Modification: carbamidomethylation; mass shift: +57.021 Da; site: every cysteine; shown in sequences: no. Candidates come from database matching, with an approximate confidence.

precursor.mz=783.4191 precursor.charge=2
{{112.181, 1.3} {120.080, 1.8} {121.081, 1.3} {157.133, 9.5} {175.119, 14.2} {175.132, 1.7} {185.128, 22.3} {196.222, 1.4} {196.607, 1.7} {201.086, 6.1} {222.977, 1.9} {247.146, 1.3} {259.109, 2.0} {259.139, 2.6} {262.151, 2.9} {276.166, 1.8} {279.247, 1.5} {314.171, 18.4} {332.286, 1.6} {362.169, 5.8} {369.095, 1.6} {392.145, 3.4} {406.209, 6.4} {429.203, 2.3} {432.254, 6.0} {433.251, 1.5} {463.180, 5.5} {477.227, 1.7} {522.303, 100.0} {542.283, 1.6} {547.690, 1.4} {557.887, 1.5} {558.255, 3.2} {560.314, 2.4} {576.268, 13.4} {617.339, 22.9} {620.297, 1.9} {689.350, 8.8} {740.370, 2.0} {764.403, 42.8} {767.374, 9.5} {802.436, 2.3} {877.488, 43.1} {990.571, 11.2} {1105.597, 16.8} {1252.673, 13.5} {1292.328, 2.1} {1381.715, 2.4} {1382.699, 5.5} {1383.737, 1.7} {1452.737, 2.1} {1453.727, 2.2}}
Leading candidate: IAEFDIIFGQGISR
How sure: very high
Modifications: none; Molecular formula: C72H112N18O21; Calculated mass: 1564.8249 Da; Explained intensity: 62%; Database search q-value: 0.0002; Protein match: Protein RecA (recA, P74737); Residues: 260-273; Neutral mass: 1564.824 Da
Fragment ions: y1 at 175.119 | y2 at 262.151 | y4 at 432.254 | y5 at 560.314 | y6 at 617.339 | y7 at 764.403 | y8 at 877.488 | y9 at 990.571 | y10 at 1105.597 | y11 at 1252.673 | y12 at 1381.715 | y13 at 1452.737 | b2 at 185.128 | b3 at 314.171 | b5 at 576.268 | b6 at 689.350 | b7 at 802.436 | b5-H2O at 558.255 | a2 at 157.133 | internal-AE at 201.086 | internal-EFD at 392.145 | internal-AEFD at 463.180 | F immonium at 120.080

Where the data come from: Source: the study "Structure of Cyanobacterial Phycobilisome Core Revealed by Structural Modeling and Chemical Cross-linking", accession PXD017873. This one is from Synechocystis sp. PCC 6803 substr. GT-S. The peptides come from proteins digested with trypsin. Instrument for these spectra: Q Exactive HF.